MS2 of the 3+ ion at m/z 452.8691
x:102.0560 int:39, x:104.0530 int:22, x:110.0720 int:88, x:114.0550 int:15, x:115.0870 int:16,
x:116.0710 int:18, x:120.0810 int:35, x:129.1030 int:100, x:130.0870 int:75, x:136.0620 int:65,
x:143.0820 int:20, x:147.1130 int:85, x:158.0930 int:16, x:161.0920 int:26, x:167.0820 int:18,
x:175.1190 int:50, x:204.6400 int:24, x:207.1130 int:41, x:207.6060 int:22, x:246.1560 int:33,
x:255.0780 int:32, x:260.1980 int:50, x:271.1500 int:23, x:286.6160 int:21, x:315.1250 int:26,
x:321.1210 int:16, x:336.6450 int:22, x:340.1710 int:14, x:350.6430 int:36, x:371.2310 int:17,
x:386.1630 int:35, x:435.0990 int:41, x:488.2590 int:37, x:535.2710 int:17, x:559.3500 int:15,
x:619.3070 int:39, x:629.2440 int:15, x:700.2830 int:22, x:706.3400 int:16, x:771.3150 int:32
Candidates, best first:
#1 [+42.0106]-AS[+79.9663]DHHGAAVELK	0.99
Mods: acetylation on the N-terminus and phosphorylation on S2
Formula: C54H86N17O22P
Calculated monoisotopic mass: 1355.5871 Da
Error: -1.2 ppm
Share of listed intensity explained: 50%
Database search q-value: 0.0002
From protein: Glucose-6-phosphate 1-dehydrogenase (NCU09111, Q7RV86)
Location: 2-13
Observed mass: 1355.585 Da
Residues whose order the peaks leave open: S2-A7, A8-E10
Peak identities:
E immonium: 102.0560
H immonium: 110.0720
b1: 114.0550
y1-H2O: 129.1030
y1-NH3: 130.0870
y1: 147.1130
y2: 260.1980
b5-H3PO4 2+: 286.6160
b6-H3PO4 2+: 315.1250
b7-H3PO4 2+: 350.6430
y3-H2O: 371.2310
b8-H3PO4 2+: 386.1630
y5: 559.3500
b6-H3PO4: 629.2440
b7-H3PO4: 700.2830
b8-H3PO4: 771.3150

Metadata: The material is from Neurospora crassa. Experimental condition: strain: FGSC 2489; genotype: wild type; medium: Vogel's salts, pre-grown on 2% sucrose; treatment: cellobiose; dose: 0.5%; time: 2 minute; extract: IMAC phosphopeptide enrichment. The digesting enzyme was trypsin. Run on Q Exactive.